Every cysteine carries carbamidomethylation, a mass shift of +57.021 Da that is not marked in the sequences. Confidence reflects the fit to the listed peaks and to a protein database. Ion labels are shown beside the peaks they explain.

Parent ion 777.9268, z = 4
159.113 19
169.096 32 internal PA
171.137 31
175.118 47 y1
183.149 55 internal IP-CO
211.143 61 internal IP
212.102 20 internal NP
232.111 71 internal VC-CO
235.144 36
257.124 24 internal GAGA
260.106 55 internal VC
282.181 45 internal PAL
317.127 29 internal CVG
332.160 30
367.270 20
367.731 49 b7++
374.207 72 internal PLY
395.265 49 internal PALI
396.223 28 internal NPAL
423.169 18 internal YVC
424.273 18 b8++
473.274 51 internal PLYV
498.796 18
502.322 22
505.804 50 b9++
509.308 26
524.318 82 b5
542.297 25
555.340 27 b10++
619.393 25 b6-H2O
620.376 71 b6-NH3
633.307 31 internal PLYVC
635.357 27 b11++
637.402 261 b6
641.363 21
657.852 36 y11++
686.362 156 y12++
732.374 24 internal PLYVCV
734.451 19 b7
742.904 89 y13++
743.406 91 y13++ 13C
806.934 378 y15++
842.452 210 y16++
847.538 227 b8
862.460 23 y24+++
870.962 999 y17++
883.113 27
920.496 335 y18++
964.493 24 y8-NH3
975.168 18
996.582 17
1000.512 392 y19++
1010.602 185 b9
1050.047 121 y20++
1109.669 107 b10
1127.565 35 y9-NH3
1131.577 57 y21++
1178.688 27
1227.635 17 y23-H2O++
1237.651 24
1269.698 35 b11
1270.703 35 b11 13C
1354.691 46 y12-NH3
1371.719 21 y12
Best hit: KNPALIPLYVCVGAGAIGAVYYMARLATR (confidence 0.99)
PTMs: only the fixed ones | Elemental formula: C142H230N38O36S2 | Theoretical neutral mass: 3107.6776 Da | Precursor error: +0.1 ppm | Share of listed intensity explained: 93% | Backbone bonds with an ion: 14 of 28 | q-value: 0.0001 | From protein: GEO09626p1 (ND-MLRQ, Q8SYJ2) | Position in protein: 11-39 | Taxon: Drosophila melanogaster | Neutral mass: 3107.678 Da | Order not fixed by the main ion series: K1-L5, G15-A16, A19-T28

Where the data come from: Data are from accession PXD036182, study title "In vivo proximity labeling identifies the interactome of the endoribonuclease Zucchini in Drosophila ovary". Sample from Drosophila melanogaster. Ovaries lysed in SDS, acetone precipitated, urea denatured, reduced, alkylated, trypsin digested; biotinylated peptides enriched on streptavidin beads and eluted with acetonitrile/TFA; label-free LC-MS/MS on Orbitrap Eclipse. The sample was digested using trypsin. Setup: Orbitrap Eclipse, HCD.